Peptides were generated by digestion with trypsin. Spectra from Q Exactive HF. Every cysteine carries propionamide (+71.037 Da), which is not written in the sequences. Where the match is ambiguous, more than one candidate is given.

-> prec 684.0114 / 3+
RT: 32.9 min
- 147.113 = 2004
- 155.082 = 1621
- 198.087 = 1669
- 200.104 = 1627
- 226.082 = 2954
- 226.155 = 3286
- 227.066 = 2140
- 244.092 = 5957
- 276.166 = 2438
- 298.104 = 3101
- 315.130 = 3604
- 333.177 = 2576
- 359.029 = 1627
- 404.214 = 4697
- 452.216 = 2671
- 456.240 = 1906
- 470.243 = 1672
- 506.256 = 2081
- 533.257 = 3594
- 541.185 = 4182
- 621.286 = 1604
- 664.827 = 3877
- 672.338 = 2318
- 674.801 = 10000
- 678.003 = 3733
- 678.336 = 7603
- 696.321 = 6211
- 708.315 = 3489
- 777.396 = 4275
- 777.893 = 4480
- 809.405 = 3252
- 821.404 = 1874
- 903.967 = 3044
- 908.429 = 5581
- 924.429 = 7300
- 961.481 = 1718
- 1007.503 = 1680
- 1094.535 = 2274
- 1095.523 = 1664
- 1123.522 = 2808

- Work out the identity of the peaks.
  678.336 → prec-NH3+++
244.092 → b2+
908.429 → y8+
777.893 → y14++ iso1
777.396 → y14++
664.827 → y12++
678.003 → prec-H2O+++
708.315 → y6+
226.155 → int(PK)
903.967 → y17++
226.082 → b2-H2O+
276.166 → y2+
1094.535 → y10+
227.066 → b2-NH3+
506.256 → y4+
821.404 → y7+
961.481 → y18++
1007.503 → y9+
470.243 → b9-NH3++
155.082 → int(GP)
621.286 → y5+

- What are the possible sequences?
  QDGPVPKPHSVSLSDTETR (confident, 99%)
Likely co-fragmented peptide: QDAQDLYEAGEK/2 at m/z 683.81, with y1+ 147.113, b3+ 315.130, y3+ 333.177, y4+ 404.214, y5+ 533.257, y6+ 696.321, y7+ 809.405, y8+ 924.429, y10+ 1123.522